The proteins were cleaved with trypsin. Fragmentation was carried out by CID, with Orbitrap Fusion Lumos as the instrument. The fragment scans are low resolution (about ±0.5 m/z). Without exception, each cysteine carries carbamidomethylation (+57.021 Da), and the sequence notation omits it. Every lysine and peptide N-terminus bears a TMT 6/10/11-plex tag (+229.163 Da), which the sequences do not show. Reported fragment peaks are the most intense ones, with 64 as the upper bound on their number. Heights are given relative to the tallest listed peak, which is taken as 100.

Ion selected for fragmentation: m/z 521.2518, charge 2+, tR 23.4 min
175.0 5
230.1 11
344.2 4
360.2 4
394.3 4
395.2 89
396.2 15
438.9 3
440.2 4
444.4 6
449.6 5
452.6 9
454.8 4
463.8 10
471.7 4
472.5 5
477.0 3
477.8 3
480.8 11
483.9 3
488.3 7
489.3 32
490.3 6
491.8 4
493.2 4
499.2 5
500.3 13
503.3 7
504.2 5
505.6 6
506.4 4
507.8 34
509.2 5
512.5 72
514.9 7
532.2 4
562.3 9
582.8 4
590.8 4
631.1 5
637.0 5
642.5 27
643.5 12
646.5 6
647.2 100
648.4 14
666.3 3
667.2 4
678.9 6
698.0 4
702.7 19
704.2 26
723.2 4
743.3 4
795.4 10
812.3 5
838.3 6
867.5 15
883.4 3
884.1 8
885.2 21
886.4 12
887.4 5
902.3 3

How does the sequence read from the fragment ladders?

The neutral mass of the precursor (m/z 521.2518, 2+) is 1040.489 Da.

The b ladder begins at 1.007 (a proton) and is read from the N-terminus:
b1 344.2: +343.2 = N with the terminal +229.16
b3 532.2: +188.0 = perhaps G + M, or S + T (order unknown)
b4 647.2: +115.0 = D
b5 704.2: +57.0 = G
b6 867.5: +163.3 = Y
Subtract the last b ion from the whole peptide (MH+, less water): 156.0 = R

So far the sequence reads N(188.0 Da)DGYR, with masses in place of the unread parts.

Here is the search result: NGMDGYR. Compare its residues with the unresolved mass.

188.0 = GM (calculated 188.062)
The peptide's calculated mass is 1040.491 Da.

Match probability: 85%
What each peak is: y1+ = 175.0, y3+ = 395.2, b1+ = 344.2, b3+ = 532.2, b4+ = 647.2, b5+ = 704.2, b6+ = 867.5, y4-NH3+ = 493.2, precursor-H2O++ = 512.5, y3+ isotope = 396.2, b4+ isotope = 648.4